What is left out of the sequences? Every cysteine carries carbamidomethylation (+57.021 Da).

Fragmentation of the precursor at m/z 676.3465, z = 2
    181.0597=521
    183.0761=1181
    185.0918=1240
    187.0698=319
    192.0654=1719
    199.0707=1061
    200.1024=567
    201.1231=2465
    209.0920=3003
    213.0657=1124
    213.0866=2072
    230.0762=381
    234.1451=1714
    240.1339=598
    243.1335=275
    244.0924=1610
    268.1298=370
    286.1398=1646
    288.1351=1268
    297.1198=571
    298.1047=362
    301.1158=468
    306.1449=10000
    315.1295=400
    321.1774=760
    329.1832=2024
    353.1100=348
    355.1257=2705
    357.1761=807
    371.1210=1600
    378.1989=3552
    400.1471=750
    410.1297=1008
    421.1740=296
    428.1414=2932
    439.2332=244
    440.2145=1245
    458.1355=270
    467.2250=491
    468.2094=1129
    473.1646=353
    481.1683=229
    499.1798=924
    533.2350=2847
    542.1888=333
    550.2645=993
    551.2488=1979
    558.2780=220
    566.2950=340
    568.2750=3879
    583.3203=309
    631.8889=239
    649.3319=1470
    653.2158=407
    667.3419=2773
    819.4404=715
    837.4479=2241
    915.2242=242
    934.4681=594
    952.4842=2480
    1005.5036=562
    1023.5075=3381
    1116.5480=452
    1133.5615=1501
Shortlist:
1) SIQADGLVW[Trp->Kynurenin]GSSK [strong]
Modified residues: oxidation to kynurenine on W9
Monoisotopic mass: 1350.6779 Da
Explained intensity: 41%
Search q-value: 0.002
Species: Homo sapiens
Order not shown by the fragments: S1-I2, A4-D5, G6-L7, S12-K13
Annotation:
    181.0597=521 "?"
    183.0761=1181 "?"
    185.0918=1240 "?"
    187.0698=319 "?"
    192.0654=1719 "?"
    199.0707=1061 "?"
    200.1024=567 "?"
    201.1231=2465 "b_2"
    209.0920=3003 "?"
    213.0657=1124 "?"
    213.0866=2072 "?"
    230.0762=381 "?"
    234.1451=1714 "y_2"
    240.1339=598 "?"
    243.1335=275 "?"
    244.0924=1610 "internal-ADG"
    268.1298=370 "?"
    286.1398=1646 "internal-DGL"
    288.1351=1268 "?"
    297.1198=571 "?"
    298.1047=362 "?"
    301.1158=468 "?"
    306.1449=10000 "?"
    315.1295=400 "internal-QAD"
    321.1774=760 "y_3"
    329.1832=2024 "b_3"
    353.1100=348 "?"
    355.1257=2705 "?"
    357.1761=807 "internal-ADGL"
    371.1210=1600 "?"
    378.1989=3552 "y_4"
    400.1471=750 "?"
    410.1297=1008 "?"
    421.1740=296 "?"
    428.1414=2932 "?"
    439.2332=244 "?"
    440.2145=1245 "?"
    458.1355=270 "?"
    467.2250=491 "?"
    468.2094=1129 "?"
    473.1646=353 "?"
    481.1683=229 "?"
    499.1798=924 "?"
    533.2350=2847 "?"
    542.1888=333 "?"
    550.2645=993 "y_5-H2O"
    551.2488=1979 "y_5-NH3"
    558.2780=220 "?"
    566.2950=340 "?"
    568.2750=3879 "y_5"
    583.3203=309 "?"
    631.8889=239 "?"
    649.3319=1470 "y_6-H2O"
    653.2158=407 "?"
    667.3419=2773 "y_6"
    819.4404=715 "y_8-H2O"
    837.4479=2241 "y_8"
    915.2242=242 "?"
    934.4681=594 "y_9-H2O"
    952.4842=2480 "?"
    1005.5036=562 "y_10-H2O"
    1023.5075=3381 "y_10"
    1116.5480=452 "?"
    1133.5615=1501 "y_11-H2O"

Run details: The sample analysed here came from Homo sapiens. Experimental condition: strain: SupT1; material: Flag immunoprecipitate from cell lysate. The protease used was trypsin. Run on Q Exactive. Processing: isotope clusters collapsed and converted to charge 1; other peaks left as measured.